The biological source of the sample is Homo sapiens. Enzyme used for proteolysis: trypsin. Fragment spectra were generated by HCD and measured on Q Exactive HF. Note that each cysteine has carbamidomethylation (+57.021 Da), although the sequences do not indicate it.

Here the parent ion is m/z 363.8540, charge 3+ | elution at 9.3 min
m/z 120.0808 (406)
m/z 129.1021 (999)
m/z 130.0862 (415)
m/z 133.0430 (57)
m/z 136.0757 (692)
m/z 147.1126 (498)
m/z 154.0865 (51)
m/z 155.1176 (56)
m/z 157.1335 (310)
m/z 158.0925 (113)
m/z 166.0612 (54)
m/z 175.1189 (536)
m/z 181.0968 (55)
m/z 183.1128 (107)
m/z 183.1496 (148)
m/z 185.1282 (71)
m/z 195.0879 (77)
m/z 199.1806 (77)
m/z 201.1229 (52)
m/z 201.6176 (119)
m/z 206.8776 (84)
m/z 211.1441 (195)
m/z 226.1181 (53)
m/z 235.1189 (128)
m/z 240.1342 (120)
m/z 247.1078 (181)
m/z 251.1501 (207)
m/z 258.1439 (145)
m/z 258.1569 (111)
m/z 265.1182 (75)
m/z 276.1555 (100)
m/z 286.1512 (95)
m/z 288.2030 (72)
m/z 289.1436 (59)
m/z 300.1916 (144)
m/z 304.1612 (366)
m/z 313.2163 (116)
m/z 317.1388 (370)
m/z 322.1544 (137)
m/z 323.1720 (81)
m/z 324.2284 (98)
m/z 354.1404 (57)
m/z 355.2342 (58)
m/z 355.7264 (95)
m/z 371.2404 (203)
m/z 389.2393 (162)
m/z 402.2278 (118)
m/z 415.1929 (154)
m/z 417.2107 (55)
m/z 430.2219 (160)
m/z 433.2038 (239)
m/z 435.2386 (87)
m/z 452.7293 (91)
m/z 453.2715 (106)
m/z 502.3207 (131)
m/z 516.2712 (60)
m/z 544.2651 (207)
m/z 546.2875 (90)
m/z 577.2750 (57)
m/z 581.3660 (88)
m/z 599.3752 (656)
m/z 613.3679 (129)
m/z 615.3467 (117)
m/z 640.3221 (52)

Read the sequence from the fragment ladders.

With m/z 363.8540 and charge 3+, the precursor has a neutral mass of 1088.540 Da.

Starting from water plus a proton (19.018), the y series reads from the C-terminus:
y1 175.1189: +156.1011 = R
y2 304.1612: +129.0423 = E
y3 433.2038: +129.0426 = E
y4 546.2875: +113.0837 = L/I
Delta (MH+ - last y): 543.26 = a gap that this step does not resolve

b ladder from the N-terminus, baseline proton = 1.007:
b2 317.1388: +316.1315 = a gap consistent with C(+57.02) + R
b3 430.2219: +113.0831 = L/I
b4 544.2651: +114.0432 = N

These steps get as far as {316.1315}LNLEER, leaving the gaps open. L is written for L/I.

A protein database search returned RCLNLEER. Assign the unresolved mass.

316.1315: RC(cam), 316.132 by calculation
Total: 1088.540 Da calculated, 1088.540 Da from the precursor.

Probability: 99%
Fragment ions: {"y1+": 175.12, "y2+": 304.16, "y3+": 433.20, "y4+": 546.29, "b2+": 317.14, "b3+": 430.22, "b4+": 544.27, "y1-NH3+": 158.09, "y2-H2O+": 286.15, "y3-H2O+": 415.19, "y5-NH3++": 322.15, "b5-NH3+": 640.32, "a2+": 289.14, "a3+": 402.23, "a4+": 516.27, "C(cam) immonium": 133.04}